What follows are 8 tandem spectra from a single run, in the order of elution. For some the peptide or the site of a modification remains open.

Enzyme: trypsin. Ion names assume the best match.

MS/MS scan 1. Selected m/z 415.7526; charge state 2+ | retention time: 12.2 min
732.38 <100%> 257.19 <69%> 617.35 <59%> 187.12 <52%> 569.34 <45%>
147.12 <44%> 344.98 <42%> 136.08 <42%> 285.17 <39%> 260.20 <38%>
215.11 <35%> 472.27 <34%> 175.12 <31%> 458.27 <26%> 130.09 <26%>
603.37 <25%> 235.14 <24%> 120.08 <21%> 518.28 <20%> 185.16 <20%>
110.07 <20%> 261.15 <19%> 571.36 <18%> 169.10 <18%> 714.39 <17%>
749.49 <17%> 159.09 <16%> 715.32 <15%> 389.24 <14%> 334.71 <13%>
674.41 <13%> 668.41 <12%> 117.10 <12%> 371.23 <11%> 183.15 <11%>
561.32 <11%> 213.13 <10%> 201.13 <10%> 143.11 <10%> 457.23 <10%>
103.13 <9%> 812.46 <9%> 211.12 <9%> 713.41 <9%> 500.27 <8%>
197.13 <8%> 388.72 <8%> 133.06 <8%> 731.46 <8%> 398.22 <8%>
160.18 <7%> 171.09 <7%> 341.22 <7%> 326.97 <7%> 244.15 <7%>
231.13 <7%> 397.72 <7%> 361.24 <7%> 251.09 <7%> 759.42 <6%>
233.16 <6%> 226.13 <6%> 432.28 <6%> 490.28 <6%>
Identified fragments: y2 = 260.20, b3 = 341.22, y3 = 361.24, y4-H2O = 472.27, y4 = 490.28, y5 = 603.37, y6-H2O = 713.41
Peptide matches:
#1 VQIETLK: favoured, 75%

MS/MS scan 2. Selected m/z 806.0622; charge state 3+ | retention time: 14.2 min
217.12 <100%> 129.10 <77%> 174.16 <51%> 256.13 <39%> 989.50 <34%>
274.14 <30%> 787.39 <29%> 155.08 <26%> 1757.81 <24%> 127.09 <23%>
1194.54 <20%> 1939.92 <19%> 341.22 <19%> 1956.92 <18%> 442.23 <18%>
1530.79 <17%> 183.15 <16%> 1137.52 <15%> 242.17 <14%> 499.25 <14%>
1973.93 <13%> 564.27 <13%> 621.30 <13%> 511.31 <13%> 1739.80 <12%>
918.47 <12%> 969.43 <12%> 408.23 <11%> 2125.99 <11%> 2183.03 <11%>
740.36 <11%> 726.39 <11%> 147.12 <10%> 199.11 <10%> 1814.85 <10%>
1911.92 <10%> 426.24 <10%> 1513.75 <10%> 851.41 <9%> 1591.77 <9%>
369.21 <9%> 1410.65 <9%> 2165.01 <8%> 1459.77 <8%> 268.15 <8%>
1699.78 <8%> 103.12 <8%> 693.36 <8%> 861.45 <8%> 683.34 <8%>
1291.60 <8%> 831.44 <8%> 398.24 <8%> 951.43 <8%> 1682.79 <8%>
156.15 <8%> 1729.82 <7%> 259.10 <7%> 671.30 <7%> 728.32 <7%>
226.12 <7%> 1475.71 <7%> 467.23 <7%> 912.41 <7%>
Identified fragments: a2 = 127.09, y1-H2O = 129.10, b2 = 155.08, y2-NH3 = 217.12, internal-GTP = 256.13, y3-NH3 = 274.14, y15-H2O^2 = 683.34, b24 = 2125.99, b25-H2O = 2165.01, b25 = 2183.03
Peptide matches:
#1 GPPGKNGSPGSPGEPGPSGTPGQKGSK: outside chance, 20%
#2 APDEGGAPVDKSSLRSGDSSQDLK: outside chance, 10%

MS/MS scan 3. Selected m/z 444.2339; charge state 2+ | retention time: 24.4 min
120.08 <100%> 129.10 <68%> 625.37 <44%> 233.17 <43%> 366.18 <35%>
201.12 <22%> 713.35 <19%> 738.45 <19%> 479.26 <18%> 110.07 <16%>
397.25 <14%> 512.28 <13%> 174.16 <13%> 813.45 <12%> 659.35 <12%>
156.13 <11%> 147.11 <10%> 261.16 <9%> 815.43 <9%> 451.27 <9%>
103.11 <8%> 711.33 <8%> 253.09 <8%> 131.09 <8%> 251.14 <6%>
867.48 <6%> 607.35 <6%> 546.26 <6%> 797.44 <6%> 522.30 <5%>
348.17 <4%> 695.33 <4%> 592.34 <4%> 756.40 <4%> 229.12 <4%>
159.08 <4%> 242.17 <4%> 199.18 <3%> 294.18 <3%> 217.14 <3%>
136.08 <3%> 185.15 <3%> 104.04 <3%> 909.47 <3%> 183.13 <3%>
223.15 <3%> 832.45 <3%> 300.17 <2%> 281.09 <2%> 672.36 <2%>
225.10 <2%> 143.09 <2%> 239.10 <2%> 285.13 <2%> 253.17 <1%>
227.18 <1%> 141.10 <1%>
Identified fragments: immonium H = 110.07, immonium F = 120.08, y1-H2O = 129.10, y1 = 147.11, a2 = 201.12, b2 = 229.12, y2 = 294.18, internal-IDH = 366.18, internal-LIDH = 479.26, y4 = 546.26, y5 = 659.35
Peptide matches:
#1 DLIDHFK: uncertain, 50%

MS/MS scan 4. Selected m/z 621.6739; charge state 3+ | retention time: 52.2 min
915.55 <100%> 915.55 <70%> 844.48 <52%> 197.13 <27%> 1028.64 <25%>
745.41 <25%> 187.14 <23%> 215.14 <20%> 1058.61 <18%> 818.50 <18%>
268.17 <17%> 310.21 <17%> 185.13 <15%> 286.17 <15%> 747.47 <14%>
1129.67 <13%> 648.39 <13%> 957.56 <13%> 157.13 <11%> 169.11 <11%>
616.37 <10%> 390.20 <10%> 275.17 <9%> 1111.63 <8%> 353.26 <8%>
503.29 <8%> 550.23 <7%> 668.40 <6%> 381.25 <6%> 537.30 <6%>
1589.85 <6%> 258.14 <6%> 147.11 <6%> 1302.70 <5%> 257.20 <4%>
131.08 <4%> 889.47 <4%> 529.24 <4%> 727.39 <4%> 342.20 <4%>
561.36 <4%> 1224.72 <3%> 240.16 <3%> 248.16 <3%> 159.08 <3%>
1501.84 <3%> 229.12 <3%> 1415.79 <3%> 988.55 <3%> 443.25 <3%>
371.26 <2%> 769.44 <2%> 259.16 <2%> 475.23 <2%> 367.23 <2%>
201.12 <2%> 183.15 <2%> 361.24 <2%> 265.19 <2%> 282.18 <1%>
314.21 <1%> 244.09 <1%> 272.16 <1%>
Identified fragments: a2 = 131.08, y1 = 147.11, b2 = 159.08, y3^2 = 187.14, b3 = 272.16, y7 = 889.47, y8 = 988.55, y12 = 1302.70, y13 = 1415.79, y15 = 1589.85
Peptide matches:
#1 SAISSLGGSIVHEYSLIK isolated at M+2: favoured, 75%

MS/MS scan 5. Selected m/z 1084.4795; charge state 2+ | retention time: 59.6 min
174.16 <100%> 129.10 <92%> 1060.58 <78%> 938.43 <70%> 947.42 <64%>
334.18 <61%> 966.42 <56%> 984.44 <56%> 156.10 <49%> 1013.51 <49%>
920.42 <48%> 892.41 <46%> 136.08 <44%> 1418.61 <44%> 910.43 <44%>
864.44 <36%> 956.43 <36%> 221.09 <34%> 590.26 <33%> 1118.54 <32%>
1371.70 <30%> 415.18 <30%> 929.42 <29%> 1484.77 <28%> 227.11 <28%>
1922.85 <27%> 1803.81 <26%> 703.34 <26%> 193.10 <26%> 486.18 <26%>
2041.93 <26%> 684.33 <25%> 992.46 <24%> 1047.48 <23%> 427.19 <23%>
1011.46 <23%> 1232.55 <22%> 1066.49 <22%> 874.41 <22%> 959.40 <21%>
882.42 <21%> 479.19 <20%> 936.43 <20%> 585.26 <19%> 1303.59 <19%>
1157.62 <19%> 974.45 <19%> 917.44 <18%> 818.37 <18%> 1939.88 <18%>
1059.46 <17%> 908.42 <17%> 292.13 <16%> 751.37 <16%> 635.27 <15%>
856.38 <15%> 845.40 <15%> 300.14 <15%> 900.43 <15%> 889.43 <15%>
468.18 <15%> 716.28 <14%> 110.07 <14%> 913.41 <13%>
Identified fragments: none
Peptide matches: unassigned

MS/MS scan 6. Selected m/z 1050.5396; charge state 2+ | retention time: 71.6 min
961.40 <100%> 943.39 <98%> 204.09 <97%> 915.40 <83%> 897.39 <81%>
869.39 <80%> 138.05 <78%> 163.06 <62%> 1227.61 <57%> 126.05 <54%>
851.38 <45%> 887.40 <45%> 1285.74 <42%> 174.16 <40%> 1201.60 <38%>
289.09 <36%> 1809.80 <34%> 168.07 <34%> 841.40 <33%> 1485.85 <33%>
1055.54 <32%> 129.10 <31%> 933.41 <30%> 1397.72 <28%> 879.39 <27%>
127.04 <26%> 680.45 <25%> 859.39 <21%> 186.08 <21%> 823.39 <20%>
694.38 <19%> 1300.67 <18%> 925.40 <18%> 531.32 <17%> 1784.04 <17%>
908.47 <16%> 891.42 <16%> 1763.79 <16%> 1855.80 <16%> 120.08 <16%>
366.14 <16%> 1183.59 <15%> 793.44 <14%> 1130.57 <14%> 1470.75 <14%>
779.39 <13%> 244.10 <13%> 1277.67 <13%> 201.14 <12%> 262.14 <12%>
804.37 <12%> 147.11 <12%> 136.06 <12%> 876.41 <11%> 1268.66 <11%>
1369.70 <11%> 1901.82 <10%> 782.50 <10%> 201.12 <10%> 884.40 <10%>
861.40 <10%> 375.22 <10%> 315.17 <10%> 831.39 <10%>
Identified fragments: immonium F = 120.08, y1-H2O = 129.10, y1 = 147.11, y9 = 1130.57, y10 = 1227.61, y12 = 1397.72
Peptide matches:
#1 EFLEAIGLPELVENDFHK: uncertain, 40%

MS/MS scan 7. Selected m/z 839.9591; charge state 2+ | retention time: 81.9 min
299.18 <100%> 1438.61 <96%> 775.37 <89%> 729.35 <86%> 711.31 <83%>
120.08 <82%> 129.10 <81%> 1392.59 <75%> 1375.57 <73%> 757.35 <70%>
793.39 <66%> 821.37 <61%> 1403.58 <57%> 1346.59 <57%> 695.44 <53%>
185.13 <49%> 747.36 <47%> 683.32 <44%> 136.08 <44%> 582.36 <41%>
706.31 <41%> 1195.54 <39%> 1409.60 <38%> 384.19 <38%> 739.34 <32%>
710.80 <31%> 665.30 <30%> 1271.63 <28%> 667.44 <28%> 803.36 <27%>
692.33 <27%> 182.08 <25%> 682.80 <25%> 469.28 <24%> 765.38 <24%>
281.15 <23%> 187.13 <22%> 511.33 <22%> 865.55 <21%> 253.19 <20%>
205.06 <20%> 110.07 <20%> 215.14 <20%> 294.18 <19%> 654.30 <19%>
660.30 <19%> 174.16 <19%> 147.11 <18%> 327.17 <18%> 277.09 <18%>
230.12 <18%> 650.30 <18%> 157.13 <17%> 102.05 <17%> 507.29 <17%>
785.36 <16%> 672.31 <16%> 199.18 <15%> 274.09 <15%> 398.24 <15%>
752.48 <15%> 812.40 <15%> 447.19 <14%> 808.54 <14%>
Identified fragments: immonium E = 102.05, immonium Y = 136.08, a2 = 157.13, y1 = 182.08, b2 = 185.13, y2 = 281.15, b7 = 582.36, b8 = 695.44, b9 = 808.54, b10 = 865.55
Peptide matches:
#1 LAIIGGGIIGLEM[Oxidation]GSVY: probable, 85%
Modified residues: oxidation on M13
Molecular formula: C76H127N17O23S
Matched intensity: 13%

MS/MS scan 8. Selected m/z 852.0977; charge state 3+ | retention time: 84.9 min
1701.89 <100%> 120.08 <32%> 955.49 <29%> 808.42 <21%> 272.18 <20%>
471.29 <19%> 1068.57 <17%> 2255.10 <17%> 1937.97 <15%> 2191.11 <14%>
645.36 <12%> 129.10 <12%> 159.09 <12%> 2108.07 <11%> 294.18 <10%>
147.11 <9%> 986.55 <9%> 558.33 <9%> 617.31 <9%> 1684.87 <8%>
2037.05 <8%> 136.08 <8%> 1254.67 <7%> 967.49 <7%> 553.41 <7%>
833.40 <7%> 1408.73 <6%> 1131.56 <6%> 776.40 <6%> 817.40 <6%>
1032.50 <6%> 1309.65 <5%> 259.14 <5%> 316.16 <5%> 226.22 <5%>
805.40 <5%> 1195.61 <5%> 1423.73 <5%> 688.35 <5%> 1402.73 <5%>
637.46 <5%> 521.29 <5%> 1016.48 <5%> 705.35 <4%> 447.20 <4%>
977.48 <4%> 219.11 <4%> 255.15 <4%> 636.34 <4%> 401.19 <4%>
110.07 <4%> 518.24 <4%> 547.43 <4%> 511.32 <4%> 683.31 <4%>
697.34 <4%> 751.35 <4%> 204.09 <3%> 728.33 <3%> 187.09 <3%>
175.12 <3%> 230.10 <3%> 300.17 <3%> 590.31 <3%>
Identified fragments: none
Peptide matches: not identified